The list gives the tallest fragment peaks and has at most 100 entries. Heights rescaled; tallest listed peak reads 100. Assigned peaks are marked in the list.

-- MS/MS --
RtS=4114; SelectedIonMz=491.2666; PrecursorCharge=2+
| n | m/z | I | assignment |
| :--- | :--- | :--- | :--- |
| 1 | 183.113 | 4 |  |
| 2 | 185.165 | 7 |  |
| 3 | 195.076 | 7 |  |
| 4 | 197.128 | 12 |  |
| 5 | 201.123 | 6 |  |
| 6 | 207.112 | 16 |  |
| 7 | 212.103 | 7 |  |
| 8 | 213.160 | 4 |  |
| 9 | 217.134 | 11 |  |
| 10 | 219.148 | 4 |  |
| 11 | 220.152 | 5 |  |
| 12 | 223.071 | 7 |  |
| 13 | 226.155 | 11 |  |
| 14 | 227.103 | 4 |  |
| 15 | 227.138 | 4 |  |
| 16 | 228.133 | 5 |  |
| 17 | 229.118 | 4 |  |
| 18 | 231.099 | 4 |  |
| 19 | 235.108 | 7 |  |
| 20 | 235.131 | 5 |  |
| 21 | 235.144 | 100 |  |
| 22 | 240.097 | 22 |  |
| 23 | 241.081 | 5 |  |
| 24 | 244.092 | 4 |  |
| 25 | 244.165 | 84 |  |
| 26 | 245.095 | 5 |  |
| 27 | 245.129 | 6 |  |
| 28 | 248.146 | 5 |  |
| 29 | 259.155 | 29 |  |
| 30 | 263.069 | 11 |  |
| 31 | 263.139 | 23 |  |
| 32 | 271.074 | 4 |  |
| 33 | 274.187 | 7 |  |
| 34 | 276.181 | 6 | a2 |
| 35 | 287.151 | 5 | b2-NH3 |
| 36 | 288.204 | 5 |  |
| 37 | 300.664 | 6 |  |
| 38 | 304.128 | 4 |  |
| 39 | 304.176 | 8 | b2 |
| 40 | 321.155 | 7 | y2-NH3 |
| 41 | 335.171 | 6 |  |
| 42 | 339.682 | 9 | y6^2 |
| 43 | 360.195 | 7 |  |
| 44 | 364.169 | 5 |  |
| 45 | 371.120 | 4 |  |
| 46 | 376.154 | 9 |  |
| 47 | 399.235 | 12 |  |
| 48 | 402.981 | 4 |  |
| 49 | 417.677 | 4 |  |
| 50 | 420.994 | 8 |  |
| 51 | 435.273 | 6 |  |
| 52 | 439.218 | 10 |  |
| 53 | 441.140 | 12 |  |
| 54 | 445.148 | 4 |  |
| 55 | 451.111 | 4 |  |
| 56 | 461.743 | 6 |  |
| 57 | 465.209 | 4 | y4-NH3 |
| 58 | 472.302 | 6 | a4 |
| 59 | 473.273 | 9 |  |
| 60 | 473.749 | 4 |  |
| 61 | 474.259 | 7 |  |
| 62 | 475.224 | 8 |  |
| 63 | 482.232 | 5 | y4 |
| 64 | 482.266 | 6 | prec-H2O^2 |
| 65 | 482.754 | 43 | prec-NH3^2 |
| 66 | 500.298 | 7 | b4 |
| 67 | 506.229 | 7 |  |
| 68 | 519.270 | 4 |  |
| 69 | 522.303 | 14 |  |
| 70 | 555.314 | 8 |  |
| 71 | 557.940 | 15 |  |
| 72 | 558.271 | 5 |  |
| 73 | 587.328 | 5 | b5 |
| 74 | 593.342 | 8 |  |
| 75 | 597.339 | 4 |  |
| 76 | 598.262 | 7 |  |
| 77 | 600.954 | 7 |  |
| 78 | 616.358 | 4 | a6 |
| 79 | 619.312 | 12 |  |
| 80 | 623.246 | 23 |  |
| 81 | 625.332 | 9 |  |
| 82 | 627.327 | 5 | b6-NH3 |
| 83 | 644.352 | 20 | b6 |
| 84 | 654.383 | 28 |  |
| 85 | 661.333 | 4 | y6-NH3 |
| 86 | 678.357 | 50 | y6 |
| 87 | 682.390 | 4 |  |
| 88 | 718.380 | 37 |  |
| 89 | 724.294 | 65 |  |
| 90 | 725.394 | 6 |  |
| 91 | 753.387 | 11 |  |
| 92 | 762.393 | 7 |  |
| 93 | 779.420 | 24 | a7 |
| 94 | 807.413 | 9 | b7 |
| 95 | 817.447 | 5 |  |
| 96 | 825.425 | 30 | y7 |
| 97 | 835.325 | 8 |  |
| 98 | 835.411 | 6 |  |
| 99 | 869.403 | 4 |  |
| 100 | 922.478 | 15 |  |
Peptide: RFPVSGYR
Reliability: 99%
Formula: C45H68N14O11; Theoretical neutral mass: 980.5192 Da; Mass error: -0.6 ppm; Explained intensity: 22%; Bond coverage: 6 of 7; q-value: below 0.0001; Protein match: DNA gyrase subunit A (gyrA, Q8KG27); Neutral mass: 980.519 Da; Residues the ladder does not order: P3-V4

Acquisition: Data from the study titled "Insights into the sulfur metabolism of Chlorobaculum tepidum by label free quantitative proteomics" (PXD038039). Species: Chlorobaculum tepidum TLS. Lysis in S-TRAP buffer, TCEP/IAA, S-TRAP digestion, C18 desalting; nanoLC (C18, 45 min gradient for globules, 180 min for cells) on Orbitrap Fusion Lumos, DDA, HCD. Enzyme: trypsin. Which fragmentation method? HCD.